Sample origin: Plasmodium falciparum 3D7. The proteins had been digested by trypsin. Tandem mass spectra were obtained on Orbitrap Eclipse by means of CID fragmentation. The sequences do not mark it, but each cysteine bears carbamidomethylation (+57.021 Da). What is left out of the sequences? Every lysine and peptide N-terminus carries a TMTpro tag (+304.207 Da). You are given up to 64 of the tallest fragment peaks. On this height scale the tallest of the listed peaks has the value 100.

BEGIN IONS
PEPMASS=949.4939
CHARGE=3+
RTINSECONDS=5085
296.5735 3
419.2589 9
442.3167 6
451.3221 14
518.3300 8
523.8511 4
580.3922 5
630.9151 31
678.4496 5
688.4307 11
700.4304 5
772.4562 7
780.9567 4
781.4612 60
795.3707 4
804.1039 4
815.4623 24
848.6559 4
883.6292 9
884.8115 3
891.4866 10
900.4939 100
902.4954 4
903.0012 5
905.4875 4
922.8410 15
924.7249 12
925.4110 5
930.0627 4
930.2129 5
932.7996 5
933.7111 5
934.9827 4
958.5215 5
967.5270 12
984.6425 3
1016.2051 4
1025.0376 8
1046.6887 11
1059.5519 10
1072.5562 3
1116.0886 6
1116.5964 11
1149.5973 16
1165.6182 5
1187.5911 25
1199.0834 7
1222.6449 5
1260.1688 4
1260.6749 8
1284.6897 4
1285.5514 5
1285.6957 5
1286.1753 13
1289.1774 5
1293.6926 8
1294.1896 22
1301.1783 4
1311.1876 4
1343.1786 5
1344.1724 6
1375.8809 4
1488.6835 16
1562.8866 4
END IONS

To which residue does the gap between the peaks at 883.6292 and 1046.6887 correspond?
Between the peaks lies a gap of 163.0595, matching tyrosine (Y), for which the residue mass is 163.0633.

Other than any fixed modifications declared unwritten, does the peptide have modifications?
Yep: phosphorylation on S4.

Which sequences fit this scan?
NVIS(+79.97)DEQDGEDTLYKK
Estimated confidence: near certain

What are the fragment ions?
419.2589 -> b1, 442.3167 -> y2++, 451.3221 -> y1, 518.3300 -> b2, 523.8511 -> y3++, 580.3922 -> y4++, 630.9151 -> y5++, 688.4307 -> y6++, 700.4304 -> b4-H3PO4, 772.4562 -> y8-H2O++, 781.4612 -> y8++, 815.4623 -> b5-H3PO4, 883.6292 -> y2, 903.0012 -> y10++, 958.5215 -> y11-H2O++, 967.5270 -> y11++, 1025.0376 -> y12++, 1046.6887 -> y3, 1059.5519 -> y13-H3PO4++, 1072.5562 -> b7-H3PO4, 1116.0886 -> y14-H3PO4++, 1116.5964 -> y14-H3PO4++ iso1, 1149.5973 -> b15-H3PO4++, 1165.6182 -> y15-H3PO4++, 1187.5911 -> b8-H3PO4, 1488.6835 -> b11-H3PO4